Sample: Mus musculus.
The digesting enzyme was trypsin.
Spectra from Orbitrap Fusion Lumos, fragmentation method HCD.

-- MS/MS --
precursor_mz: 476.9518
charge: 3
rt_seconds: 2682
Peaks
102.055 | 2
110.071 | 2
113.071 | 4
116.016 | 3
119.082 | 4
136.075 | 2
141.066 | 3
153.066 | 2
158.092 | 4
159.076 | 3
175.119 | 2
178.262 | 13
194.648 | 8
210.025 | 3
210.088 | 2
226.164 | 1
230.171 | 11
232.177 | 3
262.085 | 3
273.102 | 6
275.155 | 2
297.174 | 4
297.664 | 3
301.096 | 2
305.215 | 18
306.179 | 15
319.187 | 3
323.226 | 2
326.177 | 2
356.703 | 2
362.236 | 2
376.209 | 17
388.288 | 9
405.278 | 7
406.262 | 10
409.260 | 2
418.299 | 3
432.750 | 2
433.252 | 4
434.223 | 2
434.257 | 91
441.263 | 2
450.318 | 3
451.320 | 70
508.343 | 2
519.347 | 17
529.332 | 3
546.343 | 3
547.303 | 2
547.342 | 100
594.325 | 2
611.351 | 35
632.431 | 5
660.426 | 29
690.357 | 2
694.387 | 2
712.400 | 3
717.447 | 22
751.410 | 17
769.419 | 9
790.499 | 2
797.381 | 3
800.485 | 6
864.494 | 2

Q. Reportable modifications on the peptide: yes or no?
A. Yes. Modification list: a TMTpro tag on the N-terminus, carbamidomethylation on C6 and a TMTpro tag on K7.

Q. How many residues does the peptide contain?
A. It has 7 residues.

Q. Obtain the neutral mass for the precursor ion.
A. 1427.834 Da, from (m/z − 1.00728) × 3.

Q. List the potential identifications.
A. [TMTpro]-EILGTC[Carbamidomethyl]K[TMTpro]
Match probability: 98%

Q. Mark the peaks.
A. 102.055 -> imm E, 141.066 -> int GT-H2O, 159.076 -> int GT, 226.164 -> y1^2+, 262.085 -> int TC[Carbamidomethyl], 297.664 -> y2-NH3^2+, 305.215 -> tag ion, 306.179 -> y2^2+, 356.703 -> y3^2+, 376.209 -> y4-H2O^2+, 406.262 -> a1, 432.750 -> y5-H2O^2+, 434.257 -> b1, 451.320 -> y1, 519.347 -> a2, 529.332 -> b2-H2O, 547.342 -> b2, 594.325 -> y2-NH3, 611.351 -> y2, 632.431 -> a3, 660.426 -> b3, 694.387 -> y3-H2O, 712.400 -> y3, 717.447 -> b4, 751.410 -> y4-H2O, 769.419 -> y4, 800.485 -> b5-H2O, 864.494 -> y5-H2O

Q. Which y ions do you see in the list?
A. y1, y2, y3 and y4.